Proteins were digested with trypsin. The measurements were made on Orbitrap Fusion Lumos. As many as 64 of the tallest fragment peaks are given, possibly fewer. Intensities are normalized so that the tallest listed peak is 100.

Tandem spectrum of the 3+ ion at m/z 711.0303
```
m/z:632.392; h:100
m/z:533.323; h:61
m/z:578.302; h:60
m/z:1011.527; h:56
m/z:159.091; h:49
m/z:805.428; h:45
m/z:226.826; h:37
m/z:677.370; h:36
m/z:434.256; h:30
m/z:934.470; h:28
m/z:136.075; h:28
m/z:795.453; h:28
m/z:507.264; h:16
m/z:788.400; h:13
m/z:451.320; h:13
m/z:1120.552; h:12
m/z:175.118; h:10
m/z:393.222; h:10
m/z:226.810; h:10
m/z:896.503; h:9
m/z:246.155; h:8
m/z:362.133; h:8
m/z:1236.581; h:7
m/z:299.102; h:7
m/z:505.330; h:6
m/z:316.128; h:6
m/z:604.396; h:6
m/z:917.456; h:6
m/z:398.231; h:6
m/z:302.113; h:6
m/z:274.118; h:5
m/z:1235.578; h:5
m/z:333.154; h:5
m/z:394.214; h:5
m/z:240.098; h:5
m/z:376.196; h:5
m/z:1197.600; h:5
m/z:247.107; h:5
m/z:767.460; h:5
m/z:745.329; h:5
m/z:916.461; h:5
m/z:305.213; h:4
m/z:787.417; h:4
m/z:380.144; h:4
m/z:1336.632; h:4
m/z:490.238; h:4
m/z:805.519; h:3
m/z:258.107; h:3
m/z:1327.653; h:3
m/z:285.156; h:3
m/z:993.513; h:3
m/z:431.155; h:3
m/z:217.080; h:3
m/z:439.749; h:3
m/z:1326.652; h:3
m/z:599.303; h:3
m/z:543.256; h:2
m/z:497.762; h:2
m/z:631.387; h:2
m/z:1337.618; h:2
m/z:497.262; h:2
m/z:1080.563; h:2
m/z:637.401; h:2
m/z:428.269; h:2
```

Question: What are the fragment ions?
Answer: 175.118 [y1]; 246.155 [y2]; 393.222 [y3]; 507.264 [y4]; 578.302 [y5]; 677.370 [y6]; 805.428 [y7]; 934.470 [y8]; 1120.552 [y9]; 1235.578 [y10]; 1336.632 [y11]; 434.256 [b1]; 533.323 [b2]; 632.392 [b3]; 795.453 [b4]; 896.503 [b5]; 1011.527 [b6]; 1197.600 [b7]; 1326.652 [b8]; 376.196 [y3-NH3]; 490.238 [y4-NH3]; 788.400 [y7-NH3]; 916.461 [y8-H2O]; 993.513 [b6-H2O]; 505.330 [a2]; 604.396 [a3]; 767.460 [a4]; 217.080 [int(TD)]; 240.098 [int(EQ-H2O)]; 258.107 [int(EQ)]; 274.118 [int(DW-CO)]; 285.156 [int(VAN)]; 302.113 [int(DW)]; 316.128 [int(WE)]; 333.154 [int(ANF)]; 362.133 [int(YTD-H2O)]; 380.144 [int(YTD)]; 431.155 [int(DWE)]; 543.256 [int(WEQV)]; 136.075 [imm. Y]; 159.091 [imm. W]; 305.213 [tag ion]; 1236.581 [y10 isotope]; 1327.653 [b8 isotope]

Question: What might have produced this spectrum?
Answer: (tmtpro)-EVVYTDWEQVANFAR, 99%